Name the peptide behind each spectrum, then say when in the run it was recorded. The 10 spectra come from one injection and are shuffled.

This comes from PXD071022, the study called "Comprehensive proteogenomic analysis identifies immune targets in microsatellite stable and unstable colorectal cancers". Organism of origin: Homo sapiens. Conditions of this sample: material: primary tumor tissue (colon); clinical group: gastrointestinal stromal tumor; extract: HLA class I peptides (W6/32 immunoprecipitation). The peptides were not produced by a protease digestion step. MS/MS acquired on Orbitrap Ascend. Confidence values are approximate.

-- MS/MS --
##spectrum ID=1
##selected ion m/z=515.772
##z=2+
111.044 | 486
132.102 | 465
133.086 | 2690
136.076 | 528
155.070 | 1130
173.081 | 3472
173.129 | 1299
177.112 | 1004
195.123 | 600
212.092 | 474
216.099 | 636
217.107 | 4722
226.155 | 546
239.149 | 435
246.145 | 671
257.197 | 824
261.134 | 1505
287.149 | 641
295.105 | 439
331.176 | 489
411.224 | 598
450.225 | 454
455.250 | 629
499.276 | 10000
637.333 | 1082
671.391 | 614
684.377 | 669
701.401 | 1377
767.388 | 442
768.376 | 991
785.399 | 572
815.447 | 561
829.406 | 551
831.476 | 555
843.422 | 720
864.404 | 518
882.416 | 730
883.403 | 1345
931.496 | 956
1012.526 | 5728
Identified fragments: 132.102: y1 | 246.145: y2 | 701.401: y6 | 815.447: y7 | 216.099: b2 | 785.399: b7 | 450.225: b8²⁺ | 684.377: y6-NH3 | 637.333: b6-NH3 | 767.388: b7-H2O | 768.376: b7-NH3 | 882.416: b8-NH3
Proposed sequence: QSNPKVMNL
P(correct): 0.99
Other possibilities: none in contention
RT: 51.6 min

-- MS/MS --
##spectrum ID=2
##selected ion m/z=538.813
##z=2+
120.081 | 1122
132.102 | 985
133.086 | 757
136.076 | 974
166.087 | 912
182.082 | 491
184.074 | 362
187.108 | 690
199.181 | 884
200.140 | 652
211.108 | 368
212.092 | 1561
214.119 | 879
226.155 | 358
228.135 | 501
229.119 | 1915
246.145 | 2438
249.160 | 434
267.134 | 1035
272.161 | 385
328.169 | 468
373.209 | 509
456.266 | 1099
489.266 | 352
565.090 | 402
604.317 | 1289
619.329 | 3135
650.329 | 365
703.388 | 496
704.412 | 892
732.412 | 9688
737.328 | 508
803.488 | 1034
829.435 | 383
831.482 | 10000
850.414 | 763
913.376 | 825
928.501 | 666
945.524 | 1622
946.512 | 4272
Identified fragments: 132.102: y1 | 246.145: y2 | 226.155: b2 | 456.266: b4 | 619.329: b5 | 732.412: b6 | 831.482: b7 | 945.524: b8 | 228.135: y2-H2O | 229.119: y2-NH3 | 928.501: b8-NH3 | 803.488: a7 | 214.119: internal VN | 328.169: internal PMV | 604.317: internal PMVYL | 703.388: internal PMVYLV | 136.076: imm Y
Proposed sequence: KPMVYLVNL
P(correct): 0.99
Other possibilities: none in contention
RT: 96.8 min

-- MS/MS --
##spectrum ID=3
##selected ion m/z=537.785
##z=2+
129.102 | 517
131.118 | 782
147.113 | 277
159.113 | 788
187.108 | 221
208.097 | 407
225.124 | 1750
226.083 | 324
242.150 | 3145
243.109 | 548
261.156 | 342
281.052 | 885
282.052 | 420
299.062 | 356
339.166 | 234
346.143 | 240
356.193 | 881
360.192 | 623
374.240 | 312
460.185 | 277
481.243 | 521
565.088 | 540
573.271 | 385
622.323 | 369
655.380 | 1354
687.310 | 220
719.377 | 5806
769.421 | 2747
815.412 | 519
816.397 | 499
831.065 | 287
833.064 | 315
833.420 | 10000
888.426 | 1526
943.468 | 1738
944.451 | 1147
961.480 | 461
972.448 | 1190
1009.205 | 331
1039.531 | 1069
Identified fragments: 147.113: y1 | 261.156: y2 | 374.240: y3 | 622.323: y5 | 719.377: y6 | 360.192: y6²⁺ | 833.420: y7 | 961.480: y8 | 481.243: y8²⁺ | 242.150: b2 | 356.193: b3 | 129.102: y1-H2O | 655.380: y6-CH4SO | 769.421: y7-CH4SO | 815.412: y7-H2O | 816.397: y7-NH3 | 943.468: y8-H2O | 944.451: y8-NH3 | 225.124: b2-NH3 | 339.166: b3-NH3 | 243.109: internal QN | 346.143: internal PTM[Oxidation] | 460.185: internal NPTM[Oxidation] | 573.271: internal PTM[Oxidation]IN
Proposed sequence: IQNPTM[Oxidation]INK
P(correct): 0.99
Other possibilities: none in contention
RT: 32.6 min

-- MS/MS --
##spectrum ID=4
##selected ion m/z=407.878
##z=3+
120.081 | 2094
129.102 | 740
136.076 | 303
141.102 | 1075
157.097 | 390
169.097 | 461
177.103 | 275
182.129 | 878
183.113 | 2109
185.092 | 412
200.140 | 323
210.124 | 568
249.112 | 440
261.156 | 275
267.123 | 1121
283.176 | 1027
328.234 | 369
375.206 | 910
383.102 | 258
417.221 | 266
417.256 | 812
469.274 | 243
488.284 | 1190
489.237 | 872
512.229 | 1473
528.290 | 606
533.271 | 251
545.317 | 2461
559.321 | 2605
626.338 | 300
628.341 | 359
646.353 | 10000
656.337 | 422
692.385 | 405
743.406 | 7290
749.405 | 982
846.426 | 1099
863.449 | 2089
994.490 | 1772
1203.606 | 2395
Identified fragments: 417.256: y3 | 545.317: y4 | 692.385: y5 | 749.405: y6 | 375.206: y6²⁺ | 863.449: y7 | 994.490: y8 | 129.102: y1-H2O | 528.290: y4-NH3 | 846.426: y7-NH3 | 489.237: y8-NH3²⁺ | 210.124: b2-H2O | 512.229: b5-H2O | 200.140: a2 | 120.081: imm F
Proposed sequence: QVMNGFQNRK
P(correct): 0.99
Other possibilities: none in contention
RT: 29.7 min

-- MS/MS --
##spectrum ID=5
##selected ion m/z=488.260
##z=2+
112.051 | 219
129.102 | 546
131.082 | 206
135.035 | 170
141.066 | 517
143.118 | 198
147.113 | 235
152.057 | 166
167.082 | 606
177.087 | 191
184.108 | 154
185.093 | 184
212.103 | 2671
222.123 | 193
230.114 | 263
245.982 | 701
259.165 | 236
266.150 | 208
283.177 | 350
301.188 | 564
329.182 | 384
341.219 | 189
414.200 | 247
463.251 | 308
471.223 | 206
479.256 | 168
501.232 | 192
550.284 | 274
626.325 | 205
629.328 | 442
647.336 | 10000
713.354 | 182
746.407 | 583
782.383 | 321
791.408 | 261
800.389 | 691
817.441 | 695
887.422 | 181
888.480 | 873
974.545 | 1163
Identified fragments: 147.113: y1 | 463.251: y5 | 550.284: y6 | 647.336: y7 | 746.407: y8 | 817.441: y9 | 230.114: b3 | 329.182: b4 | 129.102: y1-H2O | 629.328: y7-H2O | 141.066: b2-H2O | 212.103: b3-H2O | 131.082: a2 | 301.188: a4 | 479.256: p-H2O²⁺ | 167.082: internal PS-H2O | 185.093: internal PS | 414.200: internal PSTGA | 501.232: internal PSTGAS
Proposed sequence: GTAVPSTGASK
P(correct): 0.99
Other possibilities: none in contention
RT: 16.6 min

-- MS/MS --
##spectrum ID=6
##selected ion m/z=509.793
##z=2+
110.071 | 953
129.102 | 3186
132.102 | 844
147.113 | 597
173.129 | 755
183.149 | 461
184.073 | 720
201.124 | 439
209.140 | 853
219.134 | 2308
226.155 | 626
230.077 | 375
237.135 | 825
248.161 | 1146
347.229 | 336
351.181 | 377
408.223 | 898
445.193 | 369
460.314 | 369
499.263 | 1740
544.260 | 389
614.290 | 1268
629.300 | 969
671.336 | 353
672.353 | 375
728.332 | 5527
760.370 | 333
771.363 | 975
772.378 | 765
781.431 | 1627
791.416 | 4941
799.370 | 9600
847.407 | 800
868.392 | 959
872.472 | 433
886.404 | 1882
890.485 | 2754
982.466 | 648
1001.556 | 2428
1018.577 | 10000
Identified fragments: 132.102: y1 | 347.229: y3 | 460.314: y4 | 791.416: y7 | 890.485: y8 | 672.353: b6 | 872.472: y8-H2O | 1018.577: p
Proposed sequence: KVTDDISKI
P(correct): 0.90
Other possibilities: KVTDDIKSI [0.10]
Two adjacent residues could be the other way round.
RT: 30.4 min

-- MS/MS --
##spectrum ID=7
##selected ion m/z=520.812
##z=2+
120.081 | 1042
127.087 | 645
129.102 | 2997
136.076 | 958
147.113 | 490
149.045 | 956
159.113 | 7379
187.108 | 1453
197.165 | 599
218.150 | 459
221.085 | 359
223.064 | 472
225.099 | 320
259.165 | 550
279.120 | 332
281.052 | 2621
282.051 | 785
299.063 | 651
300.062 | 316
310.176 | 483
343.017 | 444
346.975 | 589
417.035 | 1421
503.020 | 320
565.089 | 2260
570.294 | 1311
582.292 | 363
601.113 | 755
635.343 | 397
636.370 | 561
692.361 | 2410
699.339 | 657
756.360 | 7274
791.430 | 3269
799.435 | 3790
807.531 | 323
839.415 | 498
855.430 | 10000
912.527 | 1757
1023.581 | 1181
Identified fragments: 147.113: y1 | 218.150: y2 | 636.370: y6 | 799.435: y7 | 912.527: y8 | 129.102: y1-H2O | 310.176: y6-NH3²⁺ | 120.081: imm F | 136.076: imm Y
Proposed sequence: KIYFSAIAK
P(correct): 0.98
Other possibilities: none in contention
Likely interfering peptide: SVVGELM[Oxidation]YK (2+), giving 187.108: b2 | 570.294: y4 | 699.339: y5 | 756.360: y6 | 855.430: y7
RT: 57.7 min

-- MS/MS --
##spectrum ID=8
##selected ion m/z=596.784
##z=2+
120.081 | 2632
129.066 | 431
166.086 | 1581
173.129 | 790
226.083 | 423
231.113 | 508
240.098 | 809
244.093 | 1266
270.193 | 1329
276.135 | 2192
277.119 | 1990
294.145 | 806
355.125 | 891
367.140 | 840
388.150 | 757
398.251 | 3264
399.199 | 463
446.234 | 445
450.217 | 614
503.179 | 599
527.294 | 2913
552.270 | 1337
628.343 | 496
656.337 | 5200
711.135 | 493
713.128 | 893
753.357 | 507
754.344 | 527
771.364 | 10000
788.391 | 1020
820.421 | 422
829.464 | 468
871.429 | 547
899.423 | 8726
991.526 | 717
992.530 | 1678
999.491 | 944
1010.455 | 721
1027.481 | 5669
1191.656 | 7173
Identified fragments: 166.086: y1 | 294.145: y2 | 270.193: b2 | 398.251: b3 | 527.294: b4 | 656.337: b5 | 771.364: b6 | 899.423: b7 | 450.217: b7²⁺ | 1027.481: b8 | 276.135: y2-H2O | 277.119: y2-NH3 | 753.357: b6-H2O | 754.344: b6-NH3 | 1010.455: b8-NH3 | 628.343: a5 | 871.429: a7 | 999.491: a8 | 244.093: internal DQ | 120.081: imm F
Proposed sequence: RLQEEDQQF
P(correct): 0.99
Other possibilities: none in contention
RT: 41.5 min

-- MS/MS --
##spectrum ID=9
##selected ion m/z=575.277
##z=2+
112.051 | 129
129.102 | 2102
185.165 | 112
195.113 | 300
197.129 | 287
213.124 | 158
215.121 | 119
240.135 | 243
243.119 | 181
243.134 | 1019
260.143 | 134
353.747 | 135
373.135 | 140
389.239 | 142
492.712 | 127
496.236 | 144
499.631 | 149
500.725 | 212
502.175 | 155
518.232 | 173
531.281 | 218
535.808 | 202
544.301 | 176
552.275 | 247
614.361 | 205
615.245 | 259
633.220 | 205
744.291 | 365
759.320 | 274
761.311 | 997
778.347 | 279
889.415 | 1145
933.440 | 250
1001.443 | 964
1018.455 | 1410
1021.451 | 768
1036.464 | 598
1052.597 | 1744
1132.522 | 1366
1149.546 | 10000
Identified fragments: 389.239: y3 | 1021.451: y8 | 260.143: b2 | 518.232: b4 | 761.311: b6 | 889.415: b7 | 1018.455: b8 | 243.134: y2-H2O | 243.119: b2-NH3 | 615.245: b5-NH3 | 744.291: b6-NH3 | 1001.443: b8-NH3 | 500.725: b8-H2O²⁺ | 1149.546: p | 373.135: internal EEN | 502.175: internal EENE
Proposed sequence: KMEENEKEL
P(correct): 0.99
Other possibilities: none in contention
RT: 25.1 min

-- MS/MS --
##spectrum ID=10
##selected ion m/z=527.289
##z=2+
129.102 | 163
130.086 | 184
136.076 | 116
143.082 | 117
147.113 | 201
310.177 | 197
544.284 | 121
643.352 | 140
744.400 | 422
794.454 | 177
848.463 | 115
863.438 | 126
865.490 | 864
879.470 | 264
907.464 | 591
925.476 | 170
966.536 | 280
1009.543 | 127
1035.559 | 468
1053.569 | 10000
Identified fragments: 147.113: y1 | 310.177: y2 | 794.454: y6 | 865.490: y7 | 966.536: y8 | 544.284: b5 | 643.352: b6 | 744.400: b7 | 907.464: b8 | 129.102: y1-H2O | 130.086: y1-NH3 | 848.463: y7-NH3 | 879.470: a8 | 1053.569: p | 136.076: imm Y
Proposed sequence: STAQRVTYK
P(correct): 0.99
Other possibilities: none in contention
RT: 15.3 min